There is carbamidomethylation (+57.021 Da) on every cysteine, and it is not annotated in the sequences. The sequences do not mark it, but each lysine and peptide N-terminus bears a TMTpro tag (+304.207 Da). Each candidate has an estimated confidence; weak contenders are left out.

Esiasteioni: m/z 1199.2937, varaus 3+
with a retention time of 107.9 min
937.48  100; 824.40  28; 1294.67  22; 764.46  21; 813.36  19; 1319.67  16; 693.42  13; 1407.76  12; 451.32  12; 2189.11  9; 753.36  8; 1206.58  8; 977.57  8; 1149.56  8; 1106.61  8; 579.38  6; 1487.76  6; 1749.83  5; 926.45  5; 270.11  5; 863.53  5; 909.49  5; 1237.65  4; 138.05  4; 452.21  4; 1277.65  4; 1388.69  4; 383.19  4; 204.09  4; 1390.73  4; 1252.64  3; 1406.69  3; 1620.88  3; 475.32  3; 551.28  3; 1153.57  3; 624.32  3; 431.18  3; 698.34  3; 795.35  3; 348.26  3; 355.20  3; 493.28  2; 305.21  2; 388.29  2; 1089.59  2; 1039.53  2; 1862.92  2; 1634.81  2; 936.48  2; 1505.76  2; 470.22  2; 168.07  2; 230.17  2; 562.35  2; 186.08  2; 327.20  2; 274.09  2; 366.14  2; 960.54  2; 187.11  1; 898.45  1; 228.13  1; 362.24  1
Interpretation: GMMEALPDGLSVEDILNVLGMENVANQK (confidence 99%)
PTMs: only the fixed ones; Molecular formula: C142[13C]14H261N35[15N]4O50S3; Calculated mass: 3594.8593 Da; Precursor mass error: -0.0 ppm; Bonds covered: 25 of 27; Precursor neutral mass: 3594.859 Da; Order not fixed by the main ion series: P7-D8, N17-V18
Annotation:
451.32  y1
579.38  y2
693.42  y3
764.46  y4
863.53  y5
977.57  y6
1106.61  y7
1237.65  y8
1294.67  y9
1407.76  y10
1620.88  y12
362.24  b1
493.28  b2
624.32  b3
753.36  b4
824.40  b5
937.48  b6
1149.56  b8
1206.58  b9
1319.67  b10
1406.69  b11
1505.76  b12
1634.81  b13
1749.83  b14
1862.92  b15
2189.11  b18
562.35  y2-NH3
960.54  y6-NH3
1089.59  y7-NH3
1277.65  y9-NH3
1390.73  y10-NH3
1388.69  b11-H2O
1487.76  b12-H2O
909.49  a6
187.11  internal SV
228.13  internal LN
270.11  internal PDG
327.20  internal LNV
383.19  internal LPDG
431.18  internal SVED
470.22  internal PDGLS
305.21  cleaved tag

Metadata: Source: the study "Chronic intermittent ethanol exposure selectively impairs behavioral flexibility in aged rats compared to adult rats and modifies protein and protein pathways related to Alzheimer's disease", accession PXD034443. Taxon: Rattus norvegicus. Sample conditions: material: hippocampus; time: young adult (8 weeks old at start); tmt mix: ethanol gavage and water gavage rats; fraction: 9. The sample was digested using trypsin. The mass spectrometer was Q Exactive HF.